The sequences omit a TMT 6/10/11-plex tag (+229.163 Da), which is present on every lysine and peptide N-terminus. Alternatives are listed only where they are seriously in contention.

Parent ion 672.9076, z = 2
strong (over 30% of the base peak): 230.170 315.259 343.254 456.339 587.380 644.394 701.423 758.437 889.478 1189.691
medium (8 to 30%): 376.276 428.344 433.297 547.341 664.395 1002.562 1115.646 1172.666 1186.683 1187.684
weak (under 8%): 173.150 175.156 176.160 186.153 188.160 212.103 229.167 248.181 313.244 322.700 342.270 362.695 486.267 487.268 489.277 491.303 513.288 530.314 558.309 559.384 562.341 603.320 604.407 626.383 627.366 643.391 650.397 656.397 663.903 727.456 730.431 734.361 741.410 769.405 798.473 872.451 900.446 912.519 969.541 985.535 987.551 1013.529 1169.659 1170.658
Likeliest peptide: LIMNPNGK (0.99)
Modified residues: only the fixed ones | Calculated mass: 1343.8001 Da | Mass error: +0.4 ppm
Peak assignments: 212.10 [internal-NP]; 230.17 [whole tag]; 315.26 [a1]; 322.70 [y4++]; 343.25 [b1]; 376.28 [y1]; 428.34 [a2]; 433.30 [y2]; 456.34 [b2]; 530.31 [y3-NH3]; 547.34 [y3]; 559.38 [a3]; 587.38 [b3]; 626.38 [y4-H2O]; 627.37 [y4-NH3]; 644.39 [y4]; 663.90 [precursor-H2O++]; 664.40 [precursor-NH3++]; 701.42 [b4]; 741.41 [y5-NH3]; 758.44 [y5]; 798.47 [b5]; 872.45 [y6-NH3]; 889.48 [y6]; 912.52 [b6]; 969.54 [b7]; 985.54 [y7-NH3]; 1002.56 [y7]

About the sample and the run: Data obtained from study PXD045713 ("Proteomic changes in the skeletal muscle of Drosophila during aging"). Sample: Drosophila melanogaster. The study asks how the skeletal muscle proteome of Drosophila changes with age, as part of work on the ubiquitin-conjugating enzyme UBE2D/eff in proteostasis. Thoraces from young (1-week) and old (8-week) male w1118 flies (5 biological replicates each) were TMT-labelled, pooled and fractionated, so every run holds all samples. Sample details: run type: fraction series; strain: w1118; material: thorax (skeletal muscle), male; mixed conditions: age 1 week and 8 weeks; fraction: 13. Proteins were subjected to digestion with trypsin. Mass spectrometer Orbitrap Fusion, fragmentation HCD.